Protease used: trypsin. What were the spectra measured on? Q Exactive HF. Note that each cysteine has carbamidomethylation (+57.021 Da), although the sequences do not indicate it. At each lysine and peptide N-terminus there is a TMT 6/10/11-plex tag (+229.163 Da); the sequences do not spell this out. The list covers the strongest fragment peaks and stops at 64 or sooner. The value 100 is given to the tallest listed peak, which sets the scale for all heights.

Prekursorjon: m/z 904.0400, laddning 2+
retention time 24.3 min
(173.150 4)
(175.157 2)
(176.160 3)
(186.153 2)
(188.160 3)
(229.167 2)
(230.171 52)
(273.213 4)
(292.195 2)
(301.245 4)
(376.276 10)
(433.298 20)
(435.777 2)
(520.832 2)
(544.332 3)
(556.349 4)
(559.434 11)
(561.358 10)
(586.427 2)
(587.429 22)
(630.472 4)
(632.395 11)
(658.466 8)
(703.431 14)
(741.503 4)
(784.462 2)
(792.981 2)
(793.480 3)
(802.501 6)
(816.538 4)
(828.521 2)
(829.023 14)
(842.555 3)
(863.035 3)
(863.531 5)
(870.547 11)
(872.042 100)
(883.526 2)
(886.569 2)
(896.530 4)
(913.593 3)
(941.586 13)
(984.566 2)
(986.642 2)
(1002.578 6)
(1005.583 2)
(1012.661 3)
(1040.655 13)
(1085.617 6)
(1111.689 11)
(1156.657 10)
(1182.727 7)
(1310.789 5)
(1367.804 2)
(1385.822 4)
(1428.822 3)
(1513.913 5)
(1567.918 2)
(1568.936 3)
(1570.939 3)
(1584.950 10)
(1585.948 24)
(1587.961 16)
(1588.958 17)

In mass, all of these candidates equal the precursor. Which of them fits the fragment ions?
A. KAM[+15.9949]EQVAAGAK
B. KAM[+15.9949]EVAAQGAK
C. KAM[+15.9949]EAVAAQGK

Best fit: C
Counting the matched b and y ions gives 4 for A, 6 for B and 10 for C.

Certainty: secure
Identified fragments:
872.04 prec-CH4SO++
230.17 cleaved tag
587.43 b1
433.30 y2
703.43 y5
1040.66 b6-CH4SO
941.59 b5-CH4SO
632.40 y4
559.43 a1
870.55 b4-CH4SO
1111.69 b7-CH4SO
376.28 y1
561.36 y3
1156.66 y10-CH4SO
658.47 b2
1182.73 b8-CH4SO
802.50 y6
1085.62 y9-CH4SO
1002.58 y8
1310.79 b9-CH4SO
630.47 a2
741.50 b3-CH4SO
544.33 y3-NH3
1367.80 b10-CH4SO
984.57 y8-H2O
1005.58 b5